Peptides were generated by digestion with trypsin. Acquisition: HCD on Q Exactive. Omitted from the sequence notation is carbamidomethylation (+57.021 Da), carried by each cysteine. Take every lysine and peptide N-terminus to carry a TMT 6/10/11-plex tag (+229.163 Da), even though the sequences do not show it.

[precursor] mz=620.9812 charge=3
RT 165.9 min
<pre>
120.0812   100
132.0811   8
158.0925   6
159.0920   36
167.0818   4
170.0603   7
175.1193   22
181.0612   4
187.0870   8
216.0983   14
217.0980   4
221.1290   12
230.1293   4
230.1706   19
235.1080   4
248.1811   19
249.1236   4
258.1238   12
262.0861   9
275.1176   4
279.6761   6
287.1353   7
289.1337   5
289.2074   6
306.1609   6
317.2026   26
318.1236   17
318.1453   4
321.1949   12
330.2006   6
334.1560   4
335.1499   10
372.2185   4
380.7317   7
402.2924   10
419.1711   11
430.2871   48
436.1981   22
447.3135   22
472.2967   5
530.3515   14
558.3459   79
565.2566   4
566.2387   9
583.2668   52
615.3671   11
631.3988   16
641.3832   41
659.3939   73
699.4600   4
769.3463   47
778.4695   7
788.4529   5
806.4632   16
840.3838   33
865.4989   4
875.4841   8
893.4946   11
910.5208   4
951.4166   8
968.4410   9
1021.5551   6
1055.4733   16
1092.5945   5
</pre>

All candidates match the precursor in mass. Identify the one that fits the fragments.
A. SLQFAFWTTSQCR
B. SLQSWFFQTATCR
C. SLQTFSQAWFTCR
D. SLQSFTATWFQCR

C: SLQTFSQAWFTCR.

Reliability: 99%
Peak assignments:
- F immonium, 120.0812
- b3, 558.3459
- b4, 659.3939
- y4, 583.2668
- b2, 430.2871
- y5, 769.3463
- b4-H2O, 641.3832
- W immonium, 159.0920
- y6, 840.3838
- b1, 317.2026
- y1, 175.1193
- y3, 436.1981
- intact tag, 230.1706
- y2-NH3, 318.1236
- a4, 631.3988
- y8, 1055.4733
- b5, 806.4632
- SQ internal, 216.0983
- a3, 530.3515
- AW internal, 258.1238
- TF-CO internal, 221.1290
- y3-NH3, 419.1711
- b6, 893.4946
- a2, 402.2924
- y2, 335.1499
- y7, 968.4410
- y4-NH3, 566.2387
- TC internal, 262.0861
- b6-H2O, 875.4841
- y7-NH3, 951.4166
- SQA internal, 287.1353
- a5, 778.4695
- y1-NH3, 158.0925
- a1, 289.2074
- WF-CO internal, 306.1609
- b7, 1021.5551
- b5-H2O, 788.4529
- b8, 1092.5945
- TF internal, 249.1236
- AW-CO internal, 230.1293
- y4-H2O, 565.2566
- FS internal, 235.1080
- WF internal, 334.1560
- a6, 865.4989
- FS-H2O internal, 217.0980